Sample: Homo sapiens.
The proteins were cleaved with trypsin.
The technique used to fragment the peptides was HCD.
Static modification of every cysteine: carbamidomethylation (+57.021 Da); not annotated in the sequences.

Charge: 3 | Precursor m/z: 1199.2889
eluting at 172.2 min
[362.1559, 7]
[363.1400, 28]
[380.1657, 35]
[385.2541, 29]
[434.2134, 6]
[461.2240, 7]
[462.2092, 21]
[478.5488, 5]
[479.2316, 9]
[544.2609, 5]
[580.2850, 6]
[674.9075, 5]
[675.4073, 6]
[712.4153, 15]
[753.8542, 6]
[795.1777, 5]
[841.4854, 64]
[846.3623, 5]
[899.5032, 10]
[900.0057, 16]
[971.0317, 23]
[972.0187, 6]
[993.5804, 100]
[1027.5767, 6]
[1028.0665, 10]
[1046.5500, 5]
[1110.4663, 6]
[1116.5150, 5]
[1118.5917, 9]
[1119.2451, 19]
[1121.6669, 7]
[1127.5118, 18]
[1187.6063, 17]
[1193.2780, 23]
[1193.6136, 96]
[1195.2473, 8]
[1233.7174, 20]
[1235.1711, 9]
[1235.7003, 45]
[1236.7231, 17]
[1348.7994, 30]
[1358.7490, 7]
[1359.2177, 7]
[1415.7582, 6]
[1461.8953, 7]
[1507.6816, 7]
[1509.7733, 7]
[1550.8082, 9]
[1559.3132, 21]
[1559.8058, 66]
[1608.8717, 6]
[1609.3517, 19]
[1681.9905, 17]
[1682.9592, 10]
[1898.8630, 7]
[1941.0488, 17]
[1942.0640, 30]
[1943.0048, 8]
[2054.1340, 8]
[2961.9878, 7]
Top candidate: QNHVTADDFVQTSVIGSN[Deamidated]GYILNKPALQAQPLR
Assignment confidence: very likely
Chemical formula: C158H251N45O51 | Calculated mass: 3594.8431 Da | Matched intensity: 76% | Bond coverage: 16 of 32 | From protein: Histone-lysine N-methyltransferase EHMT1 (EHMT1, Q9H9B1) | Residues: 106-138 | Neutral mass: 3594.845 Da | Residues whose order the peaks leave open: Q1-N2, A6-D7, D8-V10, Q11-V14, G16-N18, G19-Y20, P25-L27, Q28-Q30, P31-R33
Ions assigned:
362.1559 → b3-H2O+
363.1400 → b3-NH3+
380.1657 → b3+
385.2541 → y3+
461.2240 → b4-H2O+
462.2092 → b4-NH3+
479.2316 → b4+
580.2850 → b5+
674.9075 → y12++
675.4073 → y12++ isotope
712.4153 → y6+
841.4854 → y15++
971.0317 → y18++
993.5804 → y9+
1027.5767 → y19++
1110.4663 → b10-NH3+
1118.5917 → y31+++
1121.6669 → y10+
1127.5118 → b10+
1193.2780 → prec-H2O+++
1193.6136 → prec-NH3+++
1235.1711 → y23++
1235.7003 → y11+
1348.7994 → y12+
1415.7582 → y26++
1461.8953 → y13+
1550.8082 → y29-NH3++
1559.3132 → y29++
1559.8058 → y29++ isotope
1608.8717 → y30++
1681.9905 → y15+
1941.0488 → y18+
1942.0640 → y18+ isotope
2054.1340 → y19+